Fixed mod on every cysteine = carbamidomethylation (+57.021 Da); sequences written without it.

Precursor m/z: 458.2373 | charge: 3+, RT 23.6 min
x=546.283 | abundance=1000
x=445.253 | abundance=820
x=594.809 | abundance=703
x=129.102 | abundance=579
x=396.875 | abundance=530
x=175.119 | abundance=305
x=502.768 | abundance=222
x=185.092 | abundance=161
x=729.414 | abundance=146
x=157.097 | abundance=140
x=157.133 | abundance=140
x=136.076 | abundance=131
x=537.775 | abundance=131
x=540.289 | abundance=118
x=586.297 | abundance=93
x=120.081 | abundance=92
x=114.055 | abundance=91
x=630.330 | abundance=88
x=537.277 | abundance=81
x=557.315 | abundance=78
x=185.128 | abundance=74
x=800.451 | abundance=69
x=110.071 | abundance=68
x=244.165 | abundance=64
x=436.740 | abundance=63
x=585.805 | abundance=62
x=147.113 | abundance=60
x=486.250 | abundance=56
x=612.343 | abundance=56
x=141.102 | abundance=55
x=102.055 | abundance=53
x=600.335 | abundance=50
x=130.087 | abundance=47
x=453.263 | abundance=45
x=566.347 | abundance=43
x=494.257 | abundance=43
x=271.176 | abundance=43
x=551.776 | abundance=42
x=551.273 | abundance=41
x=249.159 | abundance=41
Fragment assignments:
175.119,y1
557.315,y4
445.253,y7^2+
502.768,y8^2+
546.283,y9^2+
594.809,y10^2+
396.875,y10^3+
630.330,y11^2+
114.055,b1
185.092,b2
540.289,y4-NH3
436.740,y7-NH3^2+
494.257,y8-NH3^2+
537.277,y9-H2O^2+
537.775,y9-NH3^2+
585.805,y10-H2O^2+
586.297,y10-NH3^2+
157.097,a2
102.055,immonium E
120.081,immonium F
Candidate sequences:
#1 (ac)-AAPSDGFKPRER | 0.99
Formula: C59H93N19O19 | Cleavages seen: 7 of 11 | Protein match: Ribosomal RNA small subunit methyltransferase NEP1 (EMG1, Q92979) | Position in protein: 2-13 | Residues the ladder does not order: G6-K8, P9-E11

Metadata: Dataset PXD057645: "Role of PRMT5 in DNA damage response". The sample was obtained from Homo sapiens. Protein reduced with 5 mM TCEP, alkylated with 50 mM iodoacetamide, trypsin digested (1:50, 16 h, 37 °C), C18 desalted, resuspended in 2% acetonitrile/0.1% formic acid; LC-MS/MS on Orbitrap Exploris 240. The digesting enzyme was trypsin. The mass spectrometer used was Orbitrap Exploris 240, with HCD as the fragmentation method.